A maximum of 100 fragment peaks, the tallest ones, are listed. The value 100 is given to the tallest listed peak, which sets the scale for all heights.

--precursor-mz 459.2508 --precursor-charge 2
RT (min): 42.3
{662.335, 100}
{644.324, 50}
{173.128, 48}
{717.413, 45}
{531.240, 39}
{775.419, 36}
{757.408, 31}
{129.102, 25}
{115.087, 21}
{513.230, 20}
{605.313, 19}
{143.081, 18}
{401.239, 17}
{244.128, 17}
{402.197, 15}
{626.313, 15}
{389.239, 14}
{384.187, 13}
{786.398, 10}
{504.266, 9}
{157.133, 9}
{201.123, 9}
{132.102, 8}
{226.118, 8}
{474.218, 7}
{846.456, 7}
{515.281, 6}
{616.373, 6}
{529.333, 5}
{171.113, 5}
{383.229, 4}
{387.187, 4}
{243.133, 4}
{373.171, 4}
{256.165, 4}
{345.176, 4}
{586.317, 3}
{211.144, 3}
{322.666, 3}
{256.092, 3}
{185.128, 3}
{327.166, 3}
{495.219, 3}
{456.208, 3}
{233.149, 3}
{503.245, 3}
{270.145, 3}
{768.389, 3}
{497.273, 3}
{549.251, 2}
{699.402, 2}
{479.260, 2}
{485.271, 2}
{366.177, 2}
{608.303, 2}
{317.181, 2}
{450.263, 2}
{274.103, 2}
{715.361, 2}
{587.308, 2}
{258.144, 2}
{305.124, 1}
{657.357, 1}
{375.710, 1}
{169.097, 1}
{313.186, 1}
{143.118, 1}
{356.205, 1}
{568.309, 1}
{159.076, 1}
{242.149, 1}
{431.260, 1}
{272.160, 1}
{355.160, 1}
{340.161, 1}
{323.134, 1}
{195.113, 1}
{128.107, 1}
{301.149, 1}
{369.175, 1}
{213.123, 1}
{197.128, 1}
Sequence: AALGTDKEL (moderate) / AAIGTDKEL (very weak)
The sequence fits with Ile and with Leu.
Observed mass: 916.487 Da
Interpreted peaks for the first candidate: a2 115.087, y1 132.102, b2 143.081, internal LG-CO 143.118, internal AL-CO 157.133, internal GT 159.076, internal LG 171.113, internal AL 185.128, internal ALG 242.149, y2-H2O 243.133, internal DK 244.128, internal GTD-H2O 256.092, b3 256.165, internal KE 258.144, internal LGT 272.160, internal GTD 274.103, b4 313.186, y6-H2O²⁺ 322.666, internal TDK-H2O 327.166, internal TDK 345.176, internal DKE-H2O 355.160, internal DKE 373.171, internal LGTD 387.187, y3 389.239, internal GTDK 402.197, internal TDKE 474.218, y4 504.266, y5-H2O 587.308, y5 605.313, y6-H2O 644.324, b7 657.357, y6 662.335, y7-H2O 757.408, b8-H2O 768.389, y7 775.419, b8 786.398, y8 846.456

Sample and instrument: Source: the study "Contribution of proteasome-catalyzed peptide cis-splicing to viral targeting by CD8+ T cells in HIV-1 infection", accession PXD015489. Sample source (organism): Homo sapiens. Recorded for this sample: strain: CD4.221 HLA-C*03:03 transfectant; material: B cell line cells; treatment: HIV-1 NL4-3 infection; extract: HLA class I-bound peptides (W6/32 immunoprecipitation). The samples were not digested with a protease. The peptides were measured on Orbitrap Fusion Lumos.